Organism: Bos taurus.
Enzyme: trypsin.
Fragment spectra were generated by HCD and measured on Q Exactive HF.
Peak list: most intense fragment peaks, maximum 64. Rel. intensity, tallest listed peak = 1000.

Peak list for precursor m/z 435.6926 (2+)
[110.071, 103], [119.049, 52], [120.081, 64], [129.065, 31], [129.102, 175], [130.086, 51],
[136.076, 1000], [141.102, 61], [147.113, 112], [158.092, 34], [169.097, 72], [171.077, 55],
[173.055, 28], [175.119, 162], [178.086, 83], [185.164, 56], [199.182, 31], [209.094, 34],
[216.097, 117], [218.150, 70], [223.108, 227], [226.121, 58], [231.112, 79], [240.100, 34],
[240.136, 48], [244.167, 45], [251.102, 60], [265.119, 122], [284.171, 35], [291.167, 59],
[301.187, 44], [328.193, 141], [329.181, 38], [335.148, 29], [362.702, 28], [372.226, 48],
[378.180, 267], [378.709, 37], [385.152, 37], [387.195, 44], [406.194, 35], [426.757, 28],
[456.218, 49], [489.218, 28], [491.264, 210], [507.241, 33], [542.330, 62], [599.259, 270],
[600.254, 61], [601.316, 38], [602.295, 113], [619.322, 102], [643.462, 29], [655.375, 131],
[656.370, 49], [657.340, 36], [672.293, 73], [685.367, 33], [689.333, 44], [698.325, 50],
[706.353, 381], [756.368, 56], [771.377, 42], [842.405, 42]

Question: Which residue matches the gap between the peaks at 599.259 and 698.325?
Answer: The interval measures 99.066 and matches valine (V), residue mass 99.068.

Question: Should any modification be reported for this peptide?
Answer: Yes: carbamidomethylation on C6.

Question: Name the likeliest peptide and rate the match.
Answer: GDVYTC(+57.02)R, probability 0.90

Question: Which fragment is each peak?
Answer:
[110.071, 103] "none", [119.049, 52] "none", [120.081, 64] "none", [129.065, 31] "none", [129.102, 175] "none", [130.086, 51] "none",
[136.076, 1000] "immonium Y", [141.102, 61] "none", [147.113, 112] "none", [158.092, 34] "y1-NH3", [169.097, 72] "none", [171.077, 55] "none",
[173.055, 28] "b2", [175.119, 162] "y1", [178.086, 83] "none", [185.164, 56] "none", [199.182, 31] "none", [209.094, 34] "none",
[216.097, 117] "none", [218.150, 70] "none", [223.108, 227] "none", [226.121, 58] "none", [231.112, 79] "none", [240.100, 34] "none",
[240.136, 48] "none", [244.167, 45] "none", [251.102, 60] "none", [265.119, 122] "none", [284.171, 35] "none", [291.167, 59] "none",
[301.187, 44] "none", [328.193, 141] "none", [329.181, 38] "none", [335.148, 29] "y2", [362.702, 28] "none", [372.226, 48] "none",
[378.180, 267] "none", [378.709, 37] "none", [385.152, 37] "none", [387.195, 44] "none", [406.194, 35] "none", [426.757, 28] "none",
[456.218, 49] "none", [489.218, 28] "none", [491.264, 210] "none", [507.241, 33] "none", [542.330, 62] "none", [599.259, 270] "y4",
[600.254, 61] "none", [601.316, 38] "none", [602.295, 113] "none", [619.322, 102] "none", [643.462, 29] "none", [655.375, 131] "none",
[656.370, 49] "none", [657.340, 36] "none", [672.293, 73] "none", [685.367, 33] "none", [689.333, 44] "none", [698.325, 50] "y5",
[706.353, 381] "none", [756.368, 56] "none", [771.377, 42] "none", [842.405, 42] "none"
Apparently also in the isolation window: YSQIC(+57.02)AK/2 at m/z 435.21, with 147.113 y1; 218.150 y2; 251.102 b2; 378.180 y3; 491.264 y4; 619.322 y5; 706.353 y6